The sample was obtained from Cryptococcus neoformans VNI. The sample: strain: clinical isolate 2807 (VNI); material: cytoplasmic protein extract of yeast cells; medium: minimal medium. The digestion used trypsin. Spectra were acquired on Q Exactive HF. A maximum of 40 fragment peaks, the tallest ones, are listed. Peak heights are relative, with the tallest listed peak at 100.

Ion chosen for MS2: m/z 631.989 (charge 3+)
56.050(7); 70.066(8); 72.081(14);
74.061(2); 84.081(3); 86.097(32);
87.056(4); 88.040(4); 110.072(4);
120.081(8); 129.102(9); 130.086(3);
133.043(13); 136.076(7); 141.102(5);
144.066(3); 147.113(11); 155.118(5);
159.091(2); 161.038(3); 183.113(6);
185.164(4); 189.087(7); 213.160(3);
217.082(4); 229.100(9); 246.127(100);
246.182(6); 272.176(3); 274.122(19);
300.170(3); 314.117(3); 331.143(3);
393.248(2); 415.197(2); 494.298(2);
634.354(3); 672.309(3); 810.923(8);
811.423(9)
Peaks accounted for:
147.113 → y1 +K
74.061 → y1 2+
246.182 → y2 +V
393.248 → y3 +F
494.298 → y4 +T
810.923 → y15 2+
274.122 → b2 +C(cam)I
331.143 → b3 +G
129.102 → y1-H2O
130.086 → y1-NH3
133.043 → a1
246.127 → a2
72.081 → imm. V
84.081 → imm. K-NH3
86.097 → imm. L/I
87.056 → imm. N
88.040 → imm. D
110.072 → imm. H
120.081 → imm. F
136.076 → imm. Y
811.423 → y15 2+ 13C
Match: C(cam)IGGSGLYHLDNLTFVK
Estimated confidence: 90%
Explained intensity: 75%; Bond coverage: 6 of 16; Protein match: S-methyl-5'-thioadenosine phosphorylase (CNAG_00165, J9VDD8); Location: 39-55; Species: Cryptococcus neoformans; Specificity: one end was not made by the enzyme